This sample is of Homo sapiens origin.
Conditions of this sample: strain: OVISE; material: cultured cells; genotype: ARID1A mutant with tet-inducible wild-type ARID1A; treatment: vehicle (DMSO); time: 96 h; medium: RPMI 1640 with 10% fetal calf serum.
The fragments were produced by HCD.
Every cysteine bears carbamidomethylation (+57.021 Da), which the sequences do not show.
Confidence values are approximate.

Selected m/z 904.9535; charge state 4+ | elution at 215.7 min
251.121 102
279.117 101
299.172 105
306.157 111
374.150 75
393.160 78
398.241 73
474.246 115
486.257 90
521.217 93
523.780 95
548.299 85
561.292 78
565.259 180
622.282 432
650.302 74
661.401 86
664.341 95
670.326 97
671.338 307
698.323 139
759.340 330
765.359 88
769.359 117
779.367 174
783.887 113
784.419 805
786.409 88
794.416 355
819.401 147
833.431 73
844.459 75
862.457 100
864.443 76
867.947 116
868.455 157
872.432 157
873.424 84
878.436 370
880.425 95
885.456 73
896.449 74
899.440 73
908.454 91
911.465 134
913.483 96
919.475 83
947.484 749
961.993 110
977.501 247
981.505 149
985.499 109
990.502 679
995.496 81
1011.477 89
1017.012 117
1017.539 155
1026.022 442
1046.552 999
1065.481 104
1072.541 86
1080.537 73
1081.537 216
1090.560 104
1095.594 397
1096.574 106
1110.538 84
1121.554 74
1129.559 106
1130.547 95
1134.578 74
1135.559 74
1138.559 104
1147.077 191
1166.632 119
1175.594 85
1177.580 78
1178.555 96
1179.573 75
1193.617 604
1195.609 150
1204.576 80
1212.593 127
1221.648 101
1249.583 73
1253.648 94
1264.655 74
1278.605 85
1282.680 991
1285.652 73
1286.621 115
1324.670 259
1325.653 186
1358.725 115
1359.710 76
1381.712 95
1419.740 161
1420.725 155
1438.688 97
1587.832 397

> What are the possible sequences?
KEEVGGAIYVFMNQAGTSFPAHPSLLLHGPSGSAF, probability 99%

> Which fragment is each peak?
  251.121 FM-CO internal
  279.117 FM internal
  299.172 GGAI internal
  306.157 PAH internal
  374.150 MNQ internal
  393.160 FMN internal
  474.246 b_9^2+
  486.257 b_4
  521.217 FMNQ internal
  523.780 b_10^2+
  565.259 y_6
  622.282 y_7
  661.401 PSLLLH internal
  671.338 b_7
  759.340 y_8
  783.887 b_14^2+
  784.419 b_8
  794.416 y_16^2+
  819.401 b_15^2+
  867.947 y_17^2+
  868.455 y_17^2+ iso1
  872.432 y_9
  911.465 y_18^2+
  947.484 b_9
  961.993 y_19^2+
  981.505 y_20-H2O^2+
  985.499 y_10
  990.502 y_20^2+
  1017.012 y_21-H2O^2+
  1026.022 y_21^2+
  1046.552 b_10
  1081.537 y_22-NH3^2+
  1138.559 y_23-NH3^2+
  1147.077 y_23^2+
  1175.594 b_11-H2O
  1193.617 b_11
  1212.593 y_24^2+
  1264.655 y_13-H2O
  1282.680 y_13
  1324.670 b_12
  1419.740 y_14
  1420.725 b_27-H2O^2+
  1438.688 b_13
  1587.832 y_16

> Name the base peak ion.
The ion observed at m/z 1046.552 is b_10. It represents the first 10 residues (KEEVGGAIYV), charge 1+.

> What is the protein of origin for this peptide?
Integrin alpha-3 (ITGA3, P26006), residues 335 to 369.